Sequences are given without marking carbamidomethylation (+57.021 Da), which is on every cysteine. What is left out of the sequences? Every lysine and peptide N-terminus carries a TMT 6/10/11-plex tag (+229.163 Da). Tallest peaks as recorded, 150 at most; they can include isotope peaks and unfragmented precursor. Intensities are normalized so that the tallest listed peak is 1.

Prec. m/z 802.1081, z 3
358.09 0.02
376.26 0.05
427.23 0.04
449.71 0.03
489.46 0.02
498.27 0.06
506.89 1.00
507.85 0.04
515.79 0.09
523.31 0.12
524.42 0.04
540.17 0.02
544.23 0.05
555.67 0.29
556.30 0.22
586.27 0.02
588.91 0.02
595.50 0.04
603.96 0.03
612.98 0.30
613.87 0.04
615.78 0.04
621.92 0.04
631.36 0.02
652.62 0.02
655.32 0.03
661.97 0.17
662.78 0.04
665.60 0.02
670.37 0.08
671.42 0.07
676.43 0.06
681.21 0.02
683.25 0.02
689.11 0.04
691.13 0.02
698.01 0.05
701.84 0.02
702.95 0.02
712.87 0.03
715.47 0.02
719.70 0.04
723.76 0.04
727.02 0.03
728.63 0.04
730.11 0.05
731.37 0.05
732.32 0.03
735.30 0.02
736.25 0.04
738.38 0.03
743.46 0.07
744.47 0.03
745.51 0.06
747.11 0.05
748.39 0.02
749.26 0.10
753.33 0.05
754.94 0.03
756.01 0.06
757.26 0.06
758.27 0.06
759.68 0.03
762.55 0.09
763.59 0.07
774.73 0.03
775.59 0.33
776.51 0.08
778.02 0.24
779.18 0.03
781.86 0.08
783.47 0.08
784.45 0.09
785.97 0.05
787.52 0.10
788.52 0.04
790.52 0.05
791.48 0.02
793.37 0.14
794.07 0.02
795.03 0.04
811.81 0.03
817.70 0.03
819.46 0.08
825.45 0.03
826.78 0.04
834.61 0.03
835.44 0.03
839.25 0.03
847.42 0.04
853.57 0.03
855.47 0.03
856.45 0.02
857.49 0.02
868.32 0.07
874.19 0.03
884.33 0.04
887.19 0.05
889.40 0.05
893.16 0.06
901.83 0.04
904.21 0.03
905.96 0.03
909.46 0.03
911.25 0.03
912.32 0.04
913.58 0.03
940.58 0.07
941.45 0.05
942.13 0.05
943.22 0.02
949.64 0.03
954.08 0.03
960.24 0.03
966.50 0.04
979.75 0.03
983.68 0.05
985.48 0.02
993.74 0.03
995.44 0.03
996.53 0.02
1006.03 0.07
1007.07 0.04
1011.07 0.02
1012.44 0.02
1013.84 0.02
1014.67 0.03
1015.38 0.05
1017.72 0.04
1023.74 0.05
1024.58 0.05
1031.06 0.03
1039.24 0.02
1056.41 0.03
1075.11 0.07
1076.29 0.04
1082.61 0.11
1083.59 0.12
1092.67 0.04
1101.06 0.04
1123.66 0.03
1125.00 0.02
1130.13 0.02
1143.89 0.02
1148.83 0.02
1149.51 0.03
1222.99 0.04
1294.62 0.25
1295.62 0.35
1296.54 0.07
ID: AGS(ph)LKDPDVAELFFK (99%)
Modifications: phosphorylation on S3
Theoretical neutral mass: 2403.3060 Da
Precursor mass error: -1.4 ppm
From protein: Serine/threonine-protein kinase TAO2 (TAOK2, Q9UL54)
Location: 7-21
Residues the ladder does not order: A1-D6, P7-D8, V9-E11
Assigned peaks: 506.89 b6-H3PO4++, 612.98 b8-H3PO4++, 555.67 b6++ or b7-H3PO4++, 1294.62 y9, 661.97 b8++, 523.31 y2, 1082.61 y7, 762.55 b11-H3PO4++, 670.37 y3, 783.47 y4, 376.26 y1, 524.42 y2 isotope, 427.23 b3-H3PO4

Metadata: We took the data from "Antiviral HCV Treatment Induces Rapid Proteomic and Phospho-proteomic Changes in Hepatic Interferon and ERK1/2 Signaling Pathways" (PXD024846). The sample comes from Homo sapiens. Sample details: material: liver biopsy; clinical group: chronic hepatitis C virus infection; treatment: before and after direct-acting antiviral therapy mixed in TMT plex. Mass spectrometer: Orbitrap Fusion. Fragment tolerance: 0.5 m/z.